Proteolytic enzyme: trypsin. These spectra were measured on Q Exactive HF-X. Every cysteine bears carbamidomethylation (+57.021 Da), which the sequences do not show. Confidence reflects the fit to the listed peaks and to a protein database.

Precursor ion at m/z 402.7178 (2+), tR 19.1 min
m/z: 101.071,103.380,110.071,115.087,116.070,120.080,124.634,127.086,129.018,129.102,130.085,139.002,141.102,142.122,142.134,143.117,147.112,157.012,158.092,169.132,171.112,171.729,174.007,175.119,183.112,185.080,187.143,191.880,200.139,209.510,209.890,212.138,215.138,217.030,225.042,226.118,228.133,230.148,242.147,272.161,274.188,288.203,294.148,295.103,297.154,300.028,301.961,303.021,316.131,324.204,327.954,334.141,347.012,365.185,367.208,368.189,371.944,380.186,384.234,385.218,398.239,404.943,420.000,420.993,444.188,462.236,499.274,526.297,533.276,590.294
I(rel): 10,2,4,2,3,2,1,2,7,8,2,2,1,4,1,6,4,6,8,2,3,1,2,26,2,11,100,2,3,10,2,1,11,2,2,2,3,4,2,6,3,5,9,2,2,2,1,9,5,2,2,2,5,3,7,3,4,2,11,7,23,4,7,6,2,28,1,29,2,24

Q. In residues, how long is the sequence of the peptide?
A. Residue count: 8.

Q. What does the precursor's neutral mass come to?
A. The value is 803.421 Da, the product of (m/z − 1.00728) and 2.

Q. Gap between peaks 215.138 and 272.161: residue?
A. The observed gap, 57.023, agrees with the residue mass of glycine (G), 57.021.

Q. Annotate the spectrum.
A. 147.11 (y1 +K), 294.15 (y2 +M[+15.9949]), 365.19 (y3 +A), 462.24 (y4 +P), 533.28 (y5 +A), 590.29 (y6 +G), 215.14 (b2 +TL), 272.16 (b3 +G), 129.10 (y1-H2O), 130.09 (y1-NH3), 230.15 (y2-CH4SO), 398.24 (y4-CH4SO), 526.30 (y6-CH4SO), 187.14 (a2), 226.12 (GAP internal), 242.15 (LGA internal), 297.15 (GAPA internal), 316.13 (PAM[+15.9949] internal)

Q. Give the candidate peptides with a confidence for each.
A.
  TLGAPAM[+15.9949]K	99%

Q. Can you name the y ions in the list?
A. y1, y2, y3, y4, y5 and y6.

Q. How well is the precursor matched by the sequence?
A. We calculate m/z 402.7178, so the error is -0.1 ppm.

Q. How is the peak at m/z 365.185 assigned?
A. The peak at m/z 365.185 is assigned to y3, which represents the last 3 residues (AMK), charge 1+.